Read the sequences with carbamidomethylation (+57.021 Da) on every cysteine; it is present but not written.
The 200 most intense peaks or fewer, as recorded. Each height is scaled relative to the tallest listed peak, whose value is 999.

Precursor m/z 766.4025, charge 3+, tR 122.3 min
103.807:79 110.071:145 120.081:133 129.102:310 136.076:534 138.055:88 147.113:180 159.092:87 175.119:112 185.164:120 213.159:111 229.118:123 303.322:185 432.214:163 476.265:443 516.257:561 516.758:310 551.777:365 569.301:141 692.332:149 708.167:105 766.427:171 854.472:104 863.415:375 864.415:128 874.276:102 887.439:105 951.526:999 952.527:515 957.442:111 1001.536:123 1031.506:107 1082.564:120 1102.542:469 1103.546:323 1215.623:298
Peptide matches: no confident match

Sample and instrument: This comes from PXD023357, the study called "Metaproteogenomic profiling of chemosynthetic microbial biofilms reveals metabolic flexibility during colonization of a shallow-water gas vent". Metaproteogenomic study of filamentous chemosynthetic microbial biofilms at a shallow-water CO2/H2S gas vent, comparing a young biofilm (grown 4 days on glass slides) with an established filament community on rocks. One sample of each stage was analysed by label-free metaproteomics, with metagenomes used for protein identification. Sample conditions: organism: microbial mat metagenome (Epsilon- and Gammaproteobacteria); material: filamentous microbial biofilm; setting: shallow-water marine gas vent, about 3 m depth; extract: total protein, Laemmli buffer and urea, in-gel trypsin digest; method: label-free nanoLC-MS/MS, C18, Q Exactive HF, data-dependent acquisition. Proteins were cut into peptides with trypsin.